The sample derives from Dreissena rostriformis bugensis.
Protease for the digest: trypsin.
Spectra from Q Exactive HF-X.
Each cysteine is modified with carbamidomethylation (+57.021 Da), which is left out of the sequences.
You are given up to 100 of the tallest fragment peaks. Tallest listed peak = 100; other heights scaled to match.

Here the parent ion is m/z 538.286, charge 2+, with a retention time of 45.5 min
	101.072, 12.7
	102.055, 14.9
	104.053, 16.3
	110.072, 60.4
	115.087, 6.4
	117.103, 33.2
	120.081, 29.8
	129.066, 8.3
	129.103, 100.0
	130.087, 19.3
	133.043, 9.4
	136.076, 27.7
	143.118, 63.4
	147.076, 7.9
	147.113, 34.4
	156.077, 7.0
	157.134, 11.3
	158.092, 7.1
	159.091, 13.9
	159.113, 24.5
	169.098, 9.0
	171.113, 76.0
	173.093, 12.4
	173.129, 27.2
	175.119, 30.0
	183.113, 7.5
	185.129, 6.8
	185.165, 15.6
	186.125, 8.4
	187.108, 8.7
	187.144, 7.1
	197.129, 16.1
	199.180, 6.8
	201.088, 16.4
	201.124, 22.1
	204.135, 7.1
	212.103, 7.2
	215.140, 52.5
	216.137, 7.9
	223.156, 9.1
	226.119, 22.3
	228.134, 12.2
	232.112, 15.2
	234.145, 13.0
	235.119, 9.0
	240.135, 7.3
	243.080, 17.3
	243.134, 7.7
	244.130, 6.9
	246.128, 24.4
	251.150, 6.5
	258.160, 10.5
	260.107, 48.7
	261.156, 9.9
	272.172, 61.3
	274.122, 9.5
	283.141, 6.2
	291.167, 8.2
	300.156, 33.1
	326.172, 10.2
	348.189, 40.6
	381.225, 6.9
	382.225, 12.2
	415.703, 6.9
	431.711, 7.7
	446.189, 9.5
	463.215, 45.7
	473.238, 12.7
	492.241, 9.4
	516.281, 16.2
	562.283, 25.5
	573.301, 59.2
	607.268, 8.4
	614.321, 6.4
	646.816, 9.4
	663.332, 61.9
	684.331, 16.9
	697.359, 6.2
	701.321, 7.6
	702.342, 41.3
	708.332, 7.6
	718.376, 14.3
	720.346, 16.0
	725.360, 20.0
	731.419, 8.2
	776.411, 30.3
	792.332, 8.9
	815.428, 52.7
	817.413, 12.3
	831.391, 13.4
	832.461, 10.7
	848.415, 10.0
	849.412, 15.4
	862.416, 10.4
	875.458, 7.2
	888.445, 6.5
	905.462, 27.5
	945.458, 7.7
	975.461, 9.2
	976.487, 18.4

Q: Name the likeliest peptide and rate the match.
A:
* VAEITVDNSK	0.99

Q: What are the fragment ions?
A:
  102.055 immonium E
  129.103 y1-H2O
  130.087 y1-NH3
  143.118 a2
  147.113 y1
  171.113 b2
  216.137 y2-H2O
  234.145 y2
  300.156 b3
  348.189 y3
  446.189 y4-NH3
  463.215 y4
  562.283 y5
  663.332 y6
  776.411 y7
  905.462 y8

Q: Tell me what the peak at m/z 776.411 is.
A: The ion y7 accounts for m/z 776.411: the last 7 residues (ITVDNSK), charge 1+.

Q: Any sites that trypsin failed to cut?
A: The peptide contains none.

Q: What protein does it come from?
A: Shootin-1 (DPMN_164136, A0A9D4IS27, Dreissena polymorpha), residues 253 to 262.

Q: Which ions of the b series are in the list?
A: b2 and b3.